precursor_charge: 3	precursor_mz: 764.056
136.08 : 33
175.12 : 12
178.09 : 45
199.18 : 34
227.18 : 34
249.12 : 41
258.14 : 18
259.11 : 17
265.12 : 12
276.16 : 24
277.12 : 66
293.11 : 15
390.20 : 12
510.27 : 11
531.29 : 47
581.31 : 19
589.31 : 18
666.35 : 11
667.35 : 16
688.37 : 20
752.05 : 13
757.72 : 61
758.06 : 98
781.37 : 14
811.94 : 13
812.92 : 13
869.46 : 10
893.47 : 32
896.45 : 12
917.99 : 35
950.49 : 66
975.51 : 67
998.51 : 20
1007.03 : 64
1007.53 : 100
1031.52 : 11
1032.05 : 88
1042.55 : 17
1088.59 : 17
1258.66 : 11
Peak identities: 276.16 is y2, 666.35 is y5, 781.37 is y6, 1031.52 is y8, 811.94 is y13(2+), 893.47 is y14(2+), 1007.03 is y16(2+), 1042.55 is y17(2+), 950.49 is b15(2+), 258.14 is y2-H2O, 998.51 is y16-NH3(2+), 758.06 is precursor-H2O(3+), 136.08 is imm Y, 1007.53 is y16(2+)+i
What it could be:
#1 [Carbamyl]-YALNYQRPPLHIDKFDEK, probability 80%
#2 anything else, probability 20%

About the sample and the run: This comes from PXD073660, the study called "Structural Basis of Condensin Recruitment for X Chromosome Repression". Biological source: Caenorhabditis elegans. Digestion enzyme: trypsin. Recorded on Orbitrap Ascend.